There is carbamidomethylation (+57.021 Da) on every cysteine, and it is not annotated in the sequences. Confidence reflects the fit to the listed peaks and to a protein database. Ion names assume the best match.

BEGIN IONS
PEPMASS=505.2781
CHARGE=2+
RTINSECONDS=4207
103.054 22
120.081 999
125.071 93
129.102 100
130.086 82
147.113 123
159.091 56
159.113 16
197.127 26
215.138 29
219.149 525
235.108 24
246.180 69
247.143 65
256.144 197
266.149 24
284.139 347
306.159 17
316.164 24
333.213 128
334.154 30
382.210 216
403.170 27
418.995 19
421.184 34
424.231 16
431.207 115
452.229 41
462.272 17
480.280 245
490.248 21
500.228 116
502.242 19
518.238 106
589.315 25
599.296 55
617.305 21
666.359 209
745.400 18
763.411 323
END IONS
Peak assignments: 147.113: y1 | 246.180: y2 | 333.213: y3 | 480.280: y4 | 666.359: y5 | 763.411: y6 | 382.210: y6²⁺ | 247.143: b2 | 129.102: y1-H2O | 130.086: y1-NH3 | 462.272: y4-H2O | 745.400: y6-H2O | 219.149: a2 | 235.108: internal-FS | 256.144: internal-PW-CO | 284.139: internal-PW | 306.159: internal-WF-CO | 334.154: internal-WF | 421.184: internal-WFS | 431.207: internal-FPW | 518.238: internal-PWFS | 617.305: internal-PWFSV | 120.081: immonium F | 159.091: immonium W
Rank 1: VFPWFSVK [high]
PTMs: none
Formula: C53H72N10O10
Share of listed intensity explained: 88%
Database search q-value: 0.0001
Organism: Homo sapiens
Neutral mass: 1008.542 Da
Order not fixed by the main ion series: V1-F2

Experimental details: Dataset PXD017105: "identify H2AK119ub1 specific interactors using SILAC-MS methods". The sample under study is from Homo sapiens. Sample conditions: strain: HEK293T; material: nuclear extract pull-down; extract: mononucleosome pull-down, in-gel digest; bait: H2AK119ub1 mononucleosome and unmodified H2A mononucleosome mixed. The digesting enzyme was trypsin. Fragmentation was carried out by HCD, with Q Exactive as the instrument.